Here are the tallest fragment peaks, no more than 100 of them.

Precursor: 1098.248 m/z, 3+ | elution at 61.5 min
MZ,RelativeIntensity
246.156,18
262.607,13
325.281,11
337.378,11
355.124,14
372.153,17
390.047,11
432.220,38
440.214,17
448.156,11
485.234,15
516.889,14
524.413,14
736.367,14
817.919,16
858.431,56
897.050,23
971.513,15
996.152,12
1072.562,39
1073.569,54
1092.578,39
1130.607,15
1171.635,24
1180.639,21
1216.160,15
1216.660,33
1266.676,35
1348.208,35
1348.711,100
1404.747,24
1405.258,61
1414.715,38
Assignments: 246.156 [y2 +AR], 432.220 [y4 +GE], 858.431 [y8], 971.513 [y9 +I], 1072.562 [y10 +T], 1171.635 [y11 +V], 1073.569 [y21 2+], 1180.639 [y23 2+ +TI], 1216.160 [y24 2+ +A], 1266.676 [y25 2+ +T], 1348.208 [y26 2+ +Y], 1404.747 [y27 2+ +L], 372.153 [b4], 485.234 [b5 +I], 355.124 [b4-NH3], 1092.578 [parent-NH3 3+], 1216.660 [y24 2+ isotope], 1348.711 [y26 2+ isotope], 1405.258 [y27 2+ isotope]
Possible peptides:
1) QGADILYTATIPLTTAILGGEVTIPTLDGEAR with a sodium ion in place of a proton (+21.982 Da); the site is not settled - 40%
Neutral mass: 3291.722 Da

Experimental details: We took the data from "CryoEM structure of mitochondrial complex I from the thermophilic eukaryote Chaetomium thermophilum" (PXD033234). The sample is from Thermochaetoides thermophila. Purified complex I reduced with TCEP, alkylated with IAA, digested on S-Trap, C18 desalted; nanoLC on 50 cm C18 column, 45 min gradient, Orbitrap Fusion Lumos data-dependent HCD. The peptides come from proteins digested with trypsin. Mass spectrometer: Orbitrap Fusion Lumos. Fragmentation method: HCD.